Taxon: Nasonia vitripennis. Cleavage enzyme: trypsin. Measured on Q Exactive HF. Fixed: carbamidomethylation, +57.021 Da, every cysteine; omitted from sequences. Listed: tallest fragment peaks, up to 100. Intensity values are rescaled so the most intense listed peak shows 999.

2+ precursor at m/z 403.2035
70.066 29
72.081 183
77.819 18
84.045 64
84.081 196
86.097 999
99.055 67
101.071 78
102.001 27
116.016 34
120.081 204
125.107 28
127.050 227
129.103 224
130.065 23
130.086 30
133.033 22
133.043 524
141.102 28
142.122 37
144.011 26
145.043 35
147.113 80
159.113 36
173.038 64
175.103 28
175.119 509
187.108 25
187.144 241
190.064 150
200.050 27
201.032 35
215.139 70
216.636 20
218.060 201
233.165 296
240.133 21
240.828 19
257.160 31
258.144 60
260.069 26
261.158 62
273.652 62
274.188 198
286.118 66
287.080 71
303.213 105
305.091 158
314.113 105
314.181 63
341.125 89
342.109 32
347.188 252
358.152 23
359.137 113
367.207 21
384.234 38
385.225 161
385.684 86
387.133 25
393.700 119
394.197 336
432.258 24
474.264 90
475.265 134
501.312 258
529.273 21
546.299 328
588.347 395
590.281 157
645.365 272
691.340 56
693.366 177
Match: CGSVQVR - secure
Modifications: only the fixed ones; Chemical formula: C31H56N12O11S; Monoisotopic mass: 804.3912 Da; Precursor error: +1.5 ppm; Intensity explained: 39%; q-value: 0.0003; Protein match: Small ribosomal subunit protein uS5 (100115790, A0A7M7G622); Protein positions: 177-183; Observed mass: 804.392 Da
Peak assignments:
imm(V) 72.081
imm(Q-17) 84.045
imm(Q) 101.071
a1 133.043
y1 175.119
a2 190.064
b2-18 200.050
b2 218.060
y2-17 257.160
y2 274.188
b3-18 287.080
b3 305.091
y6-18^2+ 314.181
y3-18 384.234
prec-18^2+ 394.197
y4 501.312
y5 588.347
y6 645.365